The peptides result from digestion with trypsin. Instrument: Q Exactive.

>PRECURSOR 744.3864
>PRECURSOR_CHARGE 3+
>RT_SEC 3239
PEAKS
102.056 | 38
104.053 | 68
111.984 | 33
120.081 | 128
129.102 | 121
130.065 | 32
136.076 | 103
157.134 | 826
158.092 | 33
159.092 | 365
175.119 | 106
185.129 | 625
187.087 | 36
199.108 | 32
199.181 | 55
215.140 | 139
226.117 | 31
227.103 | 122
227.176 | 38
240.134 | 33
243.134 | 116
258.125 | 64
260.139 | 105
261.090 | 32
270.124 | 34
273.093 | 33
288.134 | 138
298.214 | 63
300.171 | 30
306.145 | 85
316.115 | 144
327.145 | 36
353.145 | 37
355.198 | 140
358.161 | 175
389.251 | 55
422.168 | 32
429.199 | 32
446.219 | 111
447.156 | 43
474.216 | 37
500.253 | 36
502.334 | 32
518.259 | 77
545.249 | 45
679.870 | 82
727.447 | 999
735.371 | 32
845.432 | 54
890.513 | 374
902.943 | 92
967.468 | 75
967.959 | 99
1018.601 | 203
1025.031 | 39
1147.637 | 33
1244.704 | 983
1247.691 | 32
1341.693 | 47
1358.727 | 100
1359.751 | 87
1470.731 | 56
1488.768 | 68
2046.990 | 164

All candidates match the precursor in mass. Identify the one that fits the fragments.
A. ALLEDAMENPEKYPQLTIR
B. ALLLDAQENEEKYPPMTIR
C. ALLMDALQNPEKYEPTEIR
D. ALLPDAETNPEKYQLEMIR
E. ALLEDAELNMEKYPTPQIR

Answer: A

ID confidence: firm, 99%
Ions assigned: 175.119 = y1, 389.251 = y3, 502.334 = y4, 727.447 = y6, 890.513 = y7, 1018.601 = y8, 1147.637 = y9, 1244.704 = y10, 1358.727 = y11, 679.870 = y11(2+), 845.432 = y14(2+), 902.943 = y15(2+), 967.468 = y16(2+), 2046.990 = y17, 185.129 = b2, 298.214 = b3, 158.092 = y1-17, 1341.693 = y11-17, 1470.731 = y12-17, 157.134 = a2, 199.108 = PE-28 internal, 199.181 = LL-28 internal, 215.140 = LT internal, 226.117 = PQ internal, 227.103 = PE internal, 227.176 = LL internal, 243.134 = LE internal, 261.090 = ME internal, 316.115 = EDA internal, 355.198 = PEK internal, 358.161 = LED internal, 429.199 = LEDA internal, 447.156 = EDAM internal, 518.259 = PEKY internal, 102.056 = Imm-E, 104.053 = Imm-M, 136.076 = Imm-Y